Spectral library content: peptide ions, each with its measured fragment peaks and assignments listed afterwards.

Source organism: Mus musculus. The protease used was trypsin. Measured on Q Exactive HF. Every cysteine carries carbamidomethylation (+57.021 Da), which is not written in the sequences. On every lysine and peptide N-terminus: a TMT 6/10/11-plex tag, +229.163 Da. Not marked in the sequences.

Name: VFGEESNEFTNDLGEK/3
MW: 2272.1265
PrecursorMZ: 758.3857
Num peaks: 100
101.0716 4
102.0556 22 Imm-E
103.0549 4
110.0718 4
120.0812 75 Imm-F
157.0610 2
167.0453 2
169.1339 3
171.0769 4
173.1499 4
175.1191 3
176.1073 4
176.1597 4
181.0608 4
184.0718 4 int(SN-H2O)
185.0559 7
186.0916 3
186.1532 3
187.0711 4 int(GE)
188.1599 5
197.1292 2
198.0878 2 int(TN-H2O)
199.0717 5
201.1234 4
202.0824 9 int(SN)
216.0984 8 int(TN)
221.1286 5 int(FT-CO)
226.0825 7 int(NE-H2O)
229.1670 2
230.0776 9 int(ND)
230.1706 70 cleaved tag
231.1130 5 int(FT-H2O)
241.0821 3
244.0930 8 int(NE)
245.0773 4
248.1809 3
249.1235 8 int(FT)
259.1084 3
286.1036 3
295.1046 2
296.0879 4
301.2441 17 a1
302.1169 2
302.5622 2
313.1147 5 int(ESN-H2O)
313.2438 2
314.0983 8
325.1880 2
328.1299 2
329.2387 39 b1
331.1248 15 int(ESN)
343.1619 2 int(NDL)
360.1554 3
373.1531 2
376.2761 59 y1
430.7217 2
448.3129 4 a2
460.1799 2
463.3089 3
476.3077 27 b2
478.1949 3 int(SNEF)
487.3084 5 y2-H2O
487.7429 2
505.3190 22 y2
529.3087 3
533.3295 23 b3
544.3315 5 y3-H2O
553.0013 3
561.2709 8
561.3376 2
562.3407 100 y3
571.8794 3
634.3776 13 a4
662.3721 56 b4
664.9113 2
675.4246 36 y4
763.4193 12 a5
773.4022 3 b5-H2O
790.4547 12 y5
791.4130 45 b5
828.9980 3
842.4268 3
850.4514 7 a6
860.4366 17 b6-H2O
878.4472 24 b6
887.4692 5 y6-NH3
904.4951 11 y6
947.4692 2
960.5603 3
964.4962 8 a7
974.4796 7 b7-H2O
988.5154 3 y7-NH3
992.4904 30 b7
1005.5448 8 y7
1093.5365 14 a8
1103.5181 3 b8-H2O
1104.5198 3 b8-H2O isotope
1121.5332 28 b8
1240.6049 2 a9
1268.5966 3 b9
How sure: 99%

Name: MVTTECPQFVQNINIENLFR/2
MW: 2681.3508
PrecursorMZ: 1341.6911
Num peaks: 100
101.0716 4 Imm-Q
101.1008 2
110.0719 7
112.0875 3 Imm-R-NH3
115.0872 4
120.0814 10 Imm-F
133.0433 4 Imm-C(cam)
136.0762 4
138.0552 12
143.1181 3
158.0926 4 y1-NH3
168.0660 4
173.1499 3
175.1194 20 y1
176.1599 7
183.1132 2
183.1496 5
186.0765 3
186.1531 3
188.1601 11
198.1240 2 int(PQ-CO)
200.1399 5 int(VQ-CO)
204.0874 7
211.1450 3
226.0826 3 int(EN-H2O)
226.1192 15 int(PQ)
228.1350 10 int(VQ)
229.1666 4
230.1707 100 cleaved tag
243.1093 2 int(QN)
244.0930 2 int(EN)
258.0910 2 int(CP)
273.2130 2
284.1610 2
297.1196 2
301.2074 4
305.1610 4 y2-NH3
311.1717 3
315.2599 3
322.1880 3 y2
333.2163 29 a1
339.1667 3 int(NIE-H2O)
342.1785 4 int(VQN)
343.2549 5
357.1776 4 int(NIE)
361.2114 64 b1
363.2079 2
373.1877 8 int(PQF)
375.2037 3 int(QFV)
376.2766 16
386.1497 4 int(CPQ)
402.2545 2
432.2853 14 a2
435.2721 3 y3
458.2819 6
460.2801 36 b2
472.2578 5 int(PQFV)
473.3290 3
515.3410 4
517.3013 5
532.2903 5 y4-NH3
533.2183 3 int(CPQF)
533.3332 3 a3
543.3187 4 b3-H2O
549.3156 13 y4
561.3284 21 b3
571.3661 3
572.4001 9
618.3468 4
628.4257 6
634.3828 5 a4
644.3649 7 b4-H2O
662.3772 12 b4
671.4310 2
678.3598 4 y5
699.4270 11
763.4240 9 a5
765.4835 2
773.4070 5 b5-H2O
791.4197 24 b5
812.5081 3
827.4360 3
860.4384 3
888.4638 4 y7-NH3
905.4918 5 y7
923.4560 12 a6
933.4423 2 b6-H2O
951.4499 17 b6
1018.5718 4 y8
1132.6093 4 y9
1176.5615 4 b8
1243.6462 3 y10-NH3
1260.6764 5 y10
1323.6321 2 b9
1359.7410 4 y11
1506.8035 3 y12
1507.8033 3 y12 isotope
1731.9186 6 y14
1732.9263 9 y14 isotope
1892.9441 3
How sure: 99%

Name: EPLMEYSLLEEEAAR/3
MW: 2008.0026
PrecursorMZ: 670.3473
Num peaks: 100
101.0715 11
102.0556 22 Imm-E
104.0535 10 Imm-M
110.0718 30
112.0876 5 Imm-R-NH3
115.0871 9
116.0711 6
120.0813 69
136.0760 69 Imm-Y
141.1025 7
158.0926 12 y1-NH3
167.0818 6
169.0975 7
169.1338 7
173.1289 6
175.1192 38 y1
176.1598 5
177.1026 7
183.1131 5
183.1496 17
185.0923 9
188.1600 7
195.1134 6
197.1289 9
201.1238 7
209.0928 5
211.1442 12
213.0876 14
215.1393 8
226.1188 14
230.1706 100 cleaved tag
241.0820 8
243.1344 7
244.0930 7
257.1287 19
261.0906 7
275.1038 5
285.1233 9
301.2078 8
303.1777 7
315.2600 7
317.1933 9 y3
331.2185 11 a1
343.2541 11
355.1619 6
359.2131 31 b1
361.0268 7
372.7271 7
376.2763 61
400.1501 10
402.2576 6
430.2513 28
446.2365 12 y4
447.3131 7
456.2659 10 b2
456.3384 6
458.1668 6
472.2975 5
473.3290 6
489.3604 11
503.2581 6
527.3038 5
528.3057 11
532.7943 5
541.3546 11 a3
557.3511 8
569.3513 43 b3
570.3472 8
571.3488 20
575.2798 15 y5
576.3925 5
577.3182 16
588.3562 7
598.3403 7
599.3444 39
642.3837 15
647.3943 7
652.3771 7
658.3884 9
672.3967 7 a4
677.3780 5
700.3910 33 b4
704.3218 23 y6
705.3821 19
713.3964 30
744.4470 15
757.4301 8
761.3915 11
773.4276 5
801.4410 6 a5
817.4056 23 y7
829.4338 37 b5
870.4705 7
930.4885 5 y8
967.5222 5
992.4960 7 b6
1017.5206 7 y9
1061.5198 15 b7-H2O
1064.5697 5
1180.5842 5 y10
How sure: 99%

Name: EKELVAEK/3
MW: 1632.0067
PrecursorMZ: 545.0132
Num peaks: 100
101.0715 5
102.0555 10 Imm-E
104.0534 21
110.0718 59
113.0715 8
116.0709 3
120.0813 8
133.0320 4
136.0760 26
150.0587 16
157.0974 4
158.0926 4
158.1002 4
159.0769 7
161.0744 3
171.1130 4
173.1498 10
175.1192 13
175.1565 3
176.1599 8
186.1531 7
188.1599 7
198.0762 4
203.1217 10
207.0801 13
230.1705 100 cleaved tag
248.1478 14
248.1808 4
273.2125 4
276.6586 57
288.2034 4
301.2439 3
303.6818 4
304.1838 4
312.1952 46
317.2018 4
326.1928 20
326.6939 23
329.2384 4
331.2178 10 a1
339.2337 4
344.7414 4
345.1973 6
359.2131 10 b1
367.2296 22
376.2761 50 y1
392.2710 4
409.2632 14
423.2606 26 b3++
429.2656 4
433.2964 4
447.3140 7
465.8061 11
473.3288 11
479.8029 18 b4++
487.3080 4 y2-H2O
495.2887 11
505.3188 8 y2
515.3400 5
528.3062 7
529.3382 9 b5++
534.3444 4
539.3405 3
540.3426 4
543.2986 4
552.3100 37
559.3441 4
564.8556 4 b6++
574.3027 8
576.3564 21 y3
623.3834 19
629.3771 4 b7++
645.4146 4
651.3785 34
652.3817 40
656.3815 4
675.4256 11 y4
687.3884 3
688.3878 4
693.4371 3
702.4286 3
721.3721 6
729.4351 4
737.9504 10
738.4515 20
754.4208 4
755.4272 6
782.4180 7
783.4224 18
788.5112 6 y5
803.4810 4
845.5126 5 b3
899.5367 3 y6-H2O
917.5526 4 y6
958.5980 4 b4
1057.6627 3 b5
1316.7629 5
1318.7617 8
1322.7888 6
1324.7728 4
How sure: 99%